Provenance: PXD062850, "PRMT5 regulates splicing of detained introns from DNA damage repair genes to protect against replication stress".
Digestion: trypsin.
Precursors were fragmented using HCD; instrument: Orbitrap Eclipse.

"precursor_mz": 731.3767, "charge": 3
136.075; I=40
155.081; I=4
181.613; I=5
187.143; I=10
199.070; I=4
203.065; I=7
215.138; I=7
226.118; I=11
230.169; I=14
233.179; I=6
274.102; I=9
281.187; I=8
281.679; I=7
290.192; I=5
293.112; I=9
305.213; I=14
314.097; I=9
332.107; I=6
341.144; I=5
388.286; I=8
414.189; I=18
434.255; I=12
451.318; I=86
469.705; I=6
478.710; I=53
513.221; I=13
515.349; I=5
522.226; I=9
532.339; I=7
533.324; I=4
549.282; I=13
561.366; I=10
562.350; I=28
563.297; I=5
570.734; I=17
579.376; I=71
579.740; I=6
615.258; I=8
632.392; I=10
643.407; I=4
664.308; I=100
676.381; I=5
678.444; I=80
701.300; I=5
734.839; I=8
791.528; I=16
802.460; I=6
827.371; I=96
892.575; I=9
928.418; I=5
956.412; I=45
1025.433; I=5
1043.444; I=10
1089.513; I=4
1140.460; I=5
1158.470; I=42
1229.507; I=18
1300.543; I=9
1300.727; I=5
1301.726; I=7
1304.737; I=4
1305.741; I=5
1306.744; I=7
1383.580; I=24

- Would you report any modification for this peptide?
  Yes, this peptide carries a TMTpro tag on the N-terminus and a TMTpro tag on K14.

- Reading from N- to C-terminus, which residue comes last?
  Lysine [K].

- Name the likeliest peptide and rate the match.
  [+304.2071]-EDDYESDAATIVQK[+304.2071] (high, 99%)

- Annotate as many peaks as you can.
  136.075 Imm-Y, 187.143 int TI-CO, 203.065 int SD, 215.138 int TI, 274.102 int SDA, 281.679 y2-NH3²⁺, 290.192 y2²⁺, 293.112 int YE, 305.213 tag ion, 314.097 int ESD-H2O, 332.107 int ESD, 434.255 b1, 451.318 y1, 549.282 b2, 561.366 y2-H2O, 562.350 y2-NH3, 579.376 y2, 664.308 b3, 678.444 y3, 791.528 y4, 827.371 b4, 892.575 y5, 928.418 a5, 956.412 b5, 1025.433 b6-H2O, 1043.444 b6, 1140.460 b7-H2O, 1158.470 b7, 1229.507 b8, 1300.543 b9, 1383.580 b10-H2O

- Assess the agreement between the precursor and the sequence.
  Calculated m/z 731.3787 implies an error of -2.7 ppm.